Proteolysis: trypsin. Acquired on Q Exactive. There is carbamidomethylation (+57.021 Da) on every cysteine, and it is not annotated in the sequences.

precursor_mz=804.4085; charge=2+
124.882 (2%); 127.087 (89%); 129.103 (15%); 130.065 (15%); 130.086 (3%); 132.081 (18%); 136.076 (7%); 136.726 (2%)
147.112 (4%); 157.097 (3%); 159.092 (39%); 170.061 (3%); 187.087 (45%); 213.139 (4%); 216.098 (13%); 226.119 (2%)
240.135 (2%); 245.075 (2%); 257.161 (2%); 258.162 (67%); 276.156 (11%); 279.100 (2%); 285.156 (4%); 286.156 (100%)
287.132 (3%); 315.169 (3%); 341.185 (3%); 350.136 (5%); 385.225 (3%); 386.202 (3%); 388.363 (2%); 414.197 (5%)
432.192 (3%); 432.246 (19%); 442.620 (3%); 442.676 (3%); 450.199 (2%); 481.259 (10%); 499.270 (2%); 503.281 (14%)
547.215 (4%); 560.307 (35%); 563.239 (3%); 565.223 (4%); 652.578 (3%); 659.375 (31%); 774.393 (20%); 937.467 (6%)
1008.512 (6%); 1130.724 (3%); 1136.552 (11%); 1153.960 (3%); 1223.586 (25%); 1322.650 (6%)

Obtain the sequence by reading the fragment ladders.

The precursor ion (m/z 804.4085, charge 2+) has a neutral mass of 1606.802 Da.

y series, C-terminal residue first, counted from water plus a proton (19.018):
y1 147.112: +128.094 = K
y2 276.156: +129.044 = E
y(n) 432.246: +156.090 = possibly R, or G + V
y(n) 503.281: +71.035 = A
y(n) 560.307: +57.026 = G
y(n) 659.375: +99.068 = V
y(n) 774.393: +115.018 = D
y(n) 937.467: +163.074 = Y
y(n) 1008.512: +71.045 = A
y(n) 1136.552: +128.040 = possibly Q, or A + G
y(n) 1223.586: +87.034 = S
y(n) 1322.650: +99.064 = V
MH+ exceeds the last y ion by 285.16, corresponding to possibly E + R, or V + W

b series, read from the N-terminus, beginning at a proton (1.007):
b2 286.156: +285.149 = possibly E + R, or V + W
b3 385.225: +99.069 = V

Combined: <gap 285.149>VS<gap 128.040>AYDVGA<gap 156.090>EK. These steps give only the mass of each gap.

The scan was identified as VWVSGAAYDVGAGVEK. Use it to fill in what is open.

VW weighs 285.148, for the gap of 285.149.
GA weighs 128.059, for the gap of 128.040.
GV weighs 156.090, for the gap of 156.090.
Calculated mass 1606.799 Da; observed 1606.802 Da.

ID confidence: very high, 99%
Ion assignments: [(129.103, "y1-H2O"), (130.086, "y1-NH3"), (136.076, "immonium Y"), (147.112, "y1"), (157.097, "internal-VG"), (159.092, "immonium W"), (216.098, "internal-SGA"), (258.162, "a2"), (276.156, "y2"), (279.100, "internal-YD"), (285.156, "internal-VGAG"), (286.156, "b2"), (315.169, "internal-VSGA"), (350.136, "internal-AYD"), (385.225, "b3"), (432.246, "y4"), (503.281, "y5"), (560.307, "y6"), (659.375, "y7"), (774.393, "y8"), (937.467, "y9"), (1008.512, "y10"), (1136.552, "y12"), (1223.586, "y13"), (1322.650, "y14")]